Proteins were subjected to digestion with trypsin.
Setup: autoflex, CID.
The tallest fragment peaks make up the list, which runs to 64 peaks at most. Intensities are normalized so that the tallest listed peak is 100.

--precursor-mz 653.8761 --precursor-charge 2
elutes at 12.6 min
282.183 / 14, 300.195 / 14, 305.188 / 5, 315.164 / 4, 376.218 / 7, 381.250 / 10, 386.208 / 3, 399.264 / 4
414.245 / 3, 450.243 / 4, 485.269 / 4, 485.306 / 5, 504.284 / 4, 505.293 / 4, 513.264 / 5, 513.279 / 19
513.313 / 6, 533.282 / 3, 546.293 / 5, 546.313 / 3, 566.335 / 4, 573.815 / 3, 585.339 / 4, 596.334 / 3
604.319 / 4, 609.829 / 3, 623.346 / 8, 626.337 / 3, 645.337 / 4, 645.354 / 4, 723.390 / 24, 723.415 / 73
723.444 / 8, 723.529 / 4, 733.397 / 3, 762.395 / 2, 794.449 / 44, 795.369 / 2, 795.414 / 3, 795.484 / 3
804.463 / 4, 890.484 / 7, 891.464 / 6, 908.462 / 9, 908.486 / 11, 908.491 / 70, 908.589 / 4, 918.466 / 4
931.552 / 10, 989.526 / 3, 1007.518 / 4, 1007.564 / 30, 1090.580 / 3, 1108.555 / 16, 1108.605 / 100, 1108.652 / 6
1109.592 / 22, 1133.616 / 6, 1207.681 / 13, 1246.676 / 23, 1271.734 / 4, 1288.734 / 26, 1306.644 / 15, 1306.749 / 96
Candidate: VVTVNAPLHAGTK (prob. 0.99)
Formula: C58H99N17O17 | Calculated mass: 1305.7405 Da | Mass error: -2.2 ppm | Explained intensity: 66% | Bond coverage: 8 of 12 | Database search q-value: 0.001 | Measured neutral mass: 1305.738 Da
Peaks accounted for:
b3-H2O 282.183
b3 300.195
int(TVN) 315.164
y4 376.218
b4-H2O 381.250
b4 399.264
y10++ 504.284
y5 513.279
y11-NH3++ 546.293
b6-H2O 566.335
precursor-NH3++ 645.354
y7 723.415
y8 794.449
y9-H2O 890.484
y9-NH3 891.464
y9 908.491
b9 931.552
y10 1007.564
y11-H2O 1090.580
y11 1108.605
y12 1207.681
precursor 1306.749